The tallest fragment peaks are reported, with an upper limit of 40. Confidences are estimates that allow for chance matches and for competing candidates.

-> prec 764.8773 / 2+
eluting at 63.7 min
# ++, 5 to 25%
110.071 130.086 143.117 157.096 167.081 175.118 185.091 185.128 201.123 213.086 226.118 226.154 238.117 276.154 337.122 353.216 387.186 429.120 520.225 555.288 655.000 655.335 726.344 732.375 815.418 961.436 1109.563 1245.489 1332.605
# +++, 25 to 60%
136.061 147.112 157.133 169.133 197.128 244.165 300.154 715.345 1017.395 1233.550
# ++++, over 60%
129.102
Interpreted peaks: y1-H2O 129.102, y1-NH3 130.086, y1 147.112, a2 169.133, b2 197.128, y2 276.154, b4 353.216, y3-H2O 387.186, y4 520.225, y13++ 715.345, y6 732.375, y8 961.436, y11 1233.550, y12 1332.605
Shortlist:
* VPVGSQNDLVDEEK - 99%
Molecular formula: C64H105N17O26; Cleavages seen: 9 of 13; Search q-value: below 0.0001; Observed mass: 1527.740 Da; Residues the ladder does not order: S5-Q6, N7-D8, L9-V10, D11-E12

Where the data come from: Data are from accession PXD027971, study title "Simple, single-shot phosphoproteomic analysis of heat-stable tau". Species in the dataset: Macaca mulatta and Rattus norvegicus. Heat-stable (boiled, high salt, beta-mercaptoethanol) brain lysate; DTT or TCEP reduction, iodoacetamide alkylation, trypsin digestion, C18 desalting; total or TiO2-enriched phosphopeptides; nanoAcquity C18 140 min gradient, Q Exactive Plus, top-20 DDA HCD. Recorded for this sample: material: dorsolateral prefrontal cortex; time: 28.6 years of age; age group: aged; extract: heat-stable fraction, TiO2 phosphopeptide enrichment. The sample was digested using trypsin.